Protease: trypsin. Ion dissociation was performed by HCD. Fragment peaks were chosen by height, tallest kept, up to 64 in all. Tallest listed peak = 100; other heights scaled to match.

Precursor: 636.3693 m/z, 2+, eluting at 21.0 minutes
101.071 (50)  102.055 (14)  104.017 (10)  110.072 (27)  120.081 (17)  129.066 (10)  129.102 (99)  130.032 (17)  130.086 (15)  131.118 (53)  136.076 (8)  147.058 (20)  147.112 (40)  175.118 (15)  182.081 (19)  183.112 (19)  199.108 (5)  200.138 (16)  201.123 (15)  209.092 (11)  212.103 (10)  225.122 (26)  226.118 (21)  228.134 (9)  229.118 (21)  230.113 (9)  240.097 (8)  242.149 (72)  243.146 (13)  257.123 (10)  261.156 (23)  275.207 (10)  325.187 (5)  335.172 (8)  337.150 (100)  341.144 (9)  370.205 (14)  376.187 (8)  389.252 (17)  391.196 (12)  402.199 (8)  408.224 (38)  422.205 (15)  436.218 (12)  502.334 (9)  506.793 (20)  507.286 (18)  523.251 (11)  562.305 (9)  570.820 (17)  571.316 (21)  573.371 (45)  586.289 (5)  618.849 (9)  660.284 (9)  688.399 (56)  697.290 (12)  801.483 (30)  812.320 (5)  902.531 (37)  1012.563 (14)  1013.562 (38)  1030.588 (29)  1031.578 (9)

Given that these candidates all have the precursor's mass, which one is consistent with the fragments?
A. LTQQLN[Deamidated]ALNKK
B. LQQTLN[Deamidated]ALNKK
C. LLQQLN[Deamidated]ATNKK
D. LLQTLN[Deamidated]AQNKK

Answer: B
Counting the matched b and y ions gives 7 for A, 11 for B, 3 for C and 3 for D.

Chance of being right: 99%
Interpreted peaks: imm. Q 101.071, y1-H2O 129.102, y1-NH3 130.086, y1 147.112, b2-NH3 225.122, b2 242.149, y2 275.207, b3 370.205, y3 389.252, y4 502.334, y9-H2O²⁺ 506.793, y9-NH3²⁺ 507.286, y10-H2O²⁺ 570.820, y10-NH3²⁺ 571.316, y5 573.371, y6 688.399, y7 801.483, y8 902.531, y9-NH3 1013.562, y9 1030.588